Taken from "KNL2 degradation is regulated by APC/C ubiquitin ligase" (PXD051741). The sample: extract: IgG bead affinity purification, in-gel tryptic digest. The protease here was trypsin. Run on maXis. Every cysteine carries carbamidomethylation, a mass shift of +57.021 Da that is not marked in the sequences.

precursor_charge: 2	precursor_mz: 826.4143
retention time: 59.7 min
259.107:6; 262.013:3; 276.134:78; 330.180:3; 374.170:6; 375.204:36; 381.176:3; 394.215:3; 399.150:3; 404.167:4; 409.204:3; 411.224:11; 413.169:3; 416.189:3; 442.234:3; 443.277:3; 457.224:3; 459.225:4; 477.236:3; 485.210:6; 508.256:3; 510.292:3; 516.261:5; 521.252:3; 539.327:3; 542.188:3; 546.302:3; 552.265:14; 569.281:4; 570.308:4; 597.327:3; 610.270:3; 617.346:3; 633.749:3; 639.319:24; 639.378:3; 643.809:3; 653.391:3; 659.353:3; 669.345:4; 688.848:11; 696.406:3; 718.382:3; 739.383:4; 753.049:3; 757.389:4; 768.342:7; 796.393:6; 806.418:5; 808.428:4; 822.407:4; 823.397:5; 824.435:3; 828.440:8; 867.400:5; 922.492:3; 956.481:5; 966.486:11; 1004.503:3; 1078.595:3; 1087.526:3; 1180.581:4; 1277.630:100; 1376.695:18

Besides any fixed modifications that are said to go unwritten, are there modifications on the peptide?
No.

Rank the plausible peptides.
FQVPDVVVSEFEEK (99%)

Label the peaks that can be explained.
1277.630 is y11; 276.134 is b2; 375.204 is b3; 639.319 is y11²⁺; 1376.695 is b12; 552.265 is y4; 688.848 is y12²⁺; 411.224 is internal VPDV; 966.486 is y8; 768.342 is y6; 259.107 is b2-NH3; 867.400 is y7; 1180.581 is y10; 569.281 is b5-H2O; 510.292 is internal PDVVV; 597.327 is internal PDVVVS

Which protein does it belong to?
Probable glucan 1,3-alpha-glucosidase (PSL5, Q9FN05), residues 109 to 122; the same sequence is also encoded elsewhere (other genes: 3).

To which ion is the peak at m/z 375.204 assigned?
That peak, m/z 375.204, is b3: the first 3 residues (FQV), charge 1+.

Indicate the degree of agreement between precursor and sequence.
Error in ppm: 0.0 (calculated m/z 826.4143).

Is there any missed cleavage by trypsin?
No, none.